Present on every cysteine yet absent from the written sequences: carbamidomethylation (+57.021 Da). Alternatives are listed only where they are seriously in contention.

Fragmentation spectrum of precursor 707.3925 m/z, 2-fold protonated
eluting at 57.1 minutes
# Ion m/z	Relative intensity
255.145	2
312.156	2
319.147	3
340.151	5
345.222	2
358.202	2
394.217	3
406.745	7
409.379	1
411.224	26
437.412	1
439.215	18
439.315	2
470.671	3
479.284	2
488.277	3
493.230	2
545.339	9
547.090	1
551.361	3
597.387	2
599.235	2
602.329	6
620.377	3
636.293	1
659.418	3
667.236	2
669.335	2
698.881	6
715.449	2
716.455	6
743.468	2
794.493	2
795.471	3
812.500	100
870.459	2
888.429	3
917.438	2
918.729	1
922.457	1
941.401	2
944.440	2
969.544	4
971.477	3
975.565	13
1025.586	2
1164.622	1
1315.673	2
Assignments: a3 (312.156), b3 (340.151), y3 (345.222), y8^2+ (406.745), a4 (411.224), b4 (439.215), y9-18^2+ (479.284), y9^2+ (488.277), y5 (545.339), precursor-17^2+ (698.881), y7 (715.449), y8-18 (794.493), y8-17 (795.471), y8 (812.500), y9 (975.565)
Top candidate: (-17.03)-QLDVYPGLSLGLR - very high
PTMs: cyclisation to pyroglutamate on the N-terminus; Elemental formula: C65H104N16O19; Measured neutral mass: 1412.770 Da; Stretches of unproven order: Q1-D3, G7-L8, S9-L10, G11-R13

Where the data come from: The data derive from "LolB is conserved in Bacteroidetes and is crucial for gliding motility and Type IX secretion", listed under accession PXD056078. The specimen is from Flavobacterium johnsoniae. Proteins were proteolysed with trypsin. Instrument for these spectra: timsTOF Pro.